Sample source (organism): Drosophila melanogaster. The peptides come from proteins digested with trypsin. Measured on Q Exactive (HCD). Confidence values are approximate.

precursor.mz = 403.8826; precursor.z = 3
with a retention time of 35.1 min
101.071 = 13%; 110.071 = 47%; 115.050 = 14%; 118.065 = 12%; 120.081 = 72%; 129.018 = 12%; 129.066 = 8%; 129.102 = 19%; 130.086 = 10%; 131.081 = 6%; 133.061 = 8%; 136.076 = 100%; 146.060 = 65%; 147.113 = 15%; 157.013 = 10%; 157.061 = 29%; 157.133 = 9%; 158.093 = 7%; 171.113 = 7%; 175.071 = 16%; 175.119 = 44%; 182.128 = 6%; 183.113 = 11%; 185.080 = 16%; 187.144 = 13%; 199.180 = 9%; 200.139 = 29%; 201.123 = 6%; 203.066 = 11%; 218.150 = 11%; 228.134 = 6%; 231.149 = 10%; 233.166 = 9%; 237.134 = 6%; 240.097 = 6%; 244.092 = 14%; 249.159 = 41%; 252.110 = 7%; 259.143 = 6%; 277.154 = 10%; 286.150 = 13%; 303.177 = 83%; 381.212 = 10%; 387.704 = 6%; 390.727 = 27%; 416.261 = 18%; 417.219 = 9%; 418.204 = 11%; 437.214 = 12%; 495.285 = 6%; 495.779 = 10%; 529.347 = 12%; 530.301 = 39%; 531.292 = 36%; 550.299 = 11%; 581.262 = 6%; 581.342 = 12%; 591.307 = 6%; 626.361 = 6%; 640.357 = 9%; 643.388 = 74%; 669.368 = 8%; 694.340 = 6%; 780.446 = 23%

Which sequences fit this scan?
- SDQVHNLLQR - 99%

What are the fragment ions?
immonium Q (101.07) | immonium H (110.07) | y(1)-NH3 (158.09) | a(2) (175.07) | y(1) (175.12) | b(2) (203.07) | y(2)-NH3 (286.15) | y(2) (303.18) | y(6)++ (390.73) | y(3) (416.26) | y(8)-NH3++ (495.78) | y(4) (529.35) | y(5)-NH3 (626.36) | y(5) (643.39) | y(6) (780.45)